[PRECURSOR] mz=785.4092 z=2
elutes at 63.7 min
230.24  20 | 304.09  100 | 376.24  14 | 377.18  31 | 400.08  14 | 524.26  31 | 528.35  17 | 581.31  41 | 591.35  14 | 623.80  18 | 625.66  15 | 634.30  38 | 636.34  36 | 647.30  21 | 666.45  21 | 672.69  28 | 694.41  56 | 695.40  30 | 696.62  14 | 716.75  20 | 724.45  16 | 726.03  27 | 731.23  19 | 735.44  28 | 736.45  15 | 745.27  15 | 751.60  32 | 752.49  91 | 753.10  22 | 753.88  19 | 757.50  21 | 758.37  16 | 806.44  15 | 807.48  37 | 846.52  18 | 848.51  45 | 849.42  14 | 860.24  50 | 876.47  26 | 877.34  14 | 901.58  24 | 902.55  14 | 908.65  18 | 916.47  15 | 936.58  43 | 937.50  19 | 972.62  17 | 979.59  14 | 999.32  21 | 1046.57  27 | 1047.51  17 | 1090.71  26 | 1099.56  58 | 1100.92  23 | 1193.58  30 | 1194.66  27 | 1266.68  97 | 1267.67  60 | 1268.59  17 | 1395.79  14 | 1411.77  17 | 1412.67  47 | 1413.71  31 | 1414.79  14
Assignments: y2 (304.09), b1 (377.18), b2 (524.26), b3 (581.31), y5 (634.30), a4 (666.45), b4 (694.41), b4 isotope (695.40), y6-H2O (745.27), b5 (807.48), y7 (876.47), y7 isotope (877.34), b6 (936.58), b6 isotope (937.50), y9 (1046.57), y9 isotope (1047.51), y10 (1193.58), y10 isotope (1194.66), b9 (1266.68), b9 isotope (1267.67), b10 (1395.79)
Best candidate: (+229.16)-FFGIIETNDER
Chance of being right: 99%
Mods: a TMT 6/10/11-plex tag on the N-terminus; Error: +0.1 ppm; Backbone bonds with an ion: 8 of 10; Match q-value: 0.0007; Species: Pelagomonas calceolata; Measured neutral mass: 1568.804 Da; Residues whose order the peaks leave open: T7-D9

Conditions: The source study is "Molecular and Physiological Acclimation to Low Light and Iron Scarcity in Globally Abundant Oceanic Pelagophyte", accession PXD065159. The biological material was derived from Pelagomonas calceolata. Conditions of this sample: strain: CCMP1756; material: cells; medium: Aquil synthetic seawater; mixed conditions: iron replete, deplete and resupply at high and low light, day and night, plus pooled reference; fraction: 3. Enzyme used for proteolysis: trypsin. Instrument = LTQ Orbitrap Velos; fragmentation = CID. Fragment m/z values are accurate only to about 0.5.